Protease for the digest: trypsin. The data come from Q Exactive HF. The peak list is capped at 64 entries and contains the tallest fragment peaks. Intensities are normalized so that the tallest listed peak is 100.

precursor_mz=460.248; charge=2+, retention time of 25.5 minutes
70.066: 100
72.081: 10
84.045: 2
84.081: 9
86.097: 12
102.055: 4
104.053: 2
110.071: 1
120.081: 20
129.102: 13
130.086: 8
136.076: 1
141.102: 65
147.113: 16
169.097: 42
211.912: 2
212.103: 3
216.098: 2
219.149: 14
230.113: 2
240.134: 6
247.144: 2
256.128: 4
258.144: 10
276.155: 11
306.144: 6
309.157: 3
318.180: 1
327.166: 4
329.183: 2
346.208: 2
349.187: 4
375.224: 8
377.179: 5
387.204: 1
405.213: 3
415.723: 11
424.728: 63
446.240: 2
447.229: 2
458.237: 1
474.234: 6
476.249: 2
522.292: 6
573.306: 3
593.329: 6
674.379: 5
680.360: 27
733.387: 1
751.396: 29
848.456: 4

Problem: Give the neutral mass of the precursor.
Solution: 918.481 Da. Working: subtract the proton mass 1.00728 from the m/z, then multiply by 2.

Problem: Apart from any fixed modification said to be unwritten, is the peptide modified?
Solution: None.

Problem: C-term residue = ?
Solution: K, lysine.

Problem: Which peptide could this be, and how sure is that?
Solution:
1) APASAFVEK [very strong, 99%]

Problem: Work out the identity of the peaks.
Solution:
mz,ion
70.066,immonium P
72.081,immonium V
84.045,immonium E-H2O
84.081,immonium K-NH3
102.055,immonium E
120.081,immonium F
129.102,y1-H2O+
130.086,y1-NH3+
141.102,a2+
147.113,y1+
169.097,b2+
212.103,int(ASA-H2O)
219.149,int(FV-CO)
230.113,int(ASA)
240.134,b3+
247.144,int(FV)
256.128,int(PAS)
258.144,y2-H2O+
276.155,y2+
306.144,int(SAF)
309.157,b4-H2O+
318.180,int(AFV)
327.166,b4+
375.224,y3+
377.179,int(ASAF)
405.213,int(SAFV)
415.723,y8-H2O++
424.728,y8++
474.234,int(PASAF)
522.292,y4+
573.306,int(PASAFV)
593.329,y5+
680.360,y6+
733.387,y7-H2O+
751.396,y7+
848.456,y8+